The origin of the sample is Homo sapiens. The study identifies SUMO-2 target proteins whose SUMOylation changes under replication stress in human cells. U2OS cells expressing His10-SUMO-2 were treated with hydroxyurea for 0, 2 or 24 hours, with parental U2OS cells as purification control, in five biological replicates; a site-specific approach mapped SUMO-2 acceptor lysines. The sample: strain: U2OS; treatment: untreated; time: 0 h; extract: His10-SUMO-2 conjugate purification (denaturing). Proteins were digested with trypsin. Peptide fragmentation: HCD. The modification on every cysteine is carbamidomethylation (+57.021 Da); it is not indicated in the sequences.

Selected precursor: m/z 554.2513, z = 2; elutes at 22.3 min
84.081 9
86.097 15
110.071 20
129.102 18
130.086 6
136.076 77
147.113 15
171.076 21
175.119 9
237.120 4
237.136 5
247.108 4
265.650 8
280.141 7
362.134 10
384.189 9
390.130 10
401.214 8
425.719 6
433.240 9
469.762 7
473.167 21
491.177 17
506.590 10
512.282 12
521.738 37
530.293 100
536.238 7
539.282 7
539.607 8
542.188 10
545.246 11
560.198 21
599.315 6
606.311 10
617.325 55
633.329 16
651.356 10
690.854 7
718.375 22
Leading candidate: (-17.03)-QDYTSPGTQK
Estimated confidence: confident, 99%
Alternatives: n/a
Explained intensity: 66%; Protein match: Transcription initiation factor TFIID subunit 2 (TAF2, Q6P1X5); Precursor neutral mass: 1106.488 Da; Residues the ladder does not order: Q1-Y3, G7-Q9
Assigned peaks: [(84.081, "imm K-NH3"), (129.102, "y1-H2O"), (130.086, "y1-NH3"), (136.076, "imm Y"), (147.113, "y1"), (265.650, "y5^2"), (362.134, "a3"), (384.189, "internal PGTQ"), (390.130, "b3"), (433.240, "y4"), (473.167, "b4-H2O"), (491.177, "b4"), (512.282, "y5-H2O"), (530.293, "y5"), (545.246, "precursor-H2O^2"), (560.198, "b5-H2O"), (599.315, "y6-H2O"), (617.325, "y6"), (718.375, "y7")]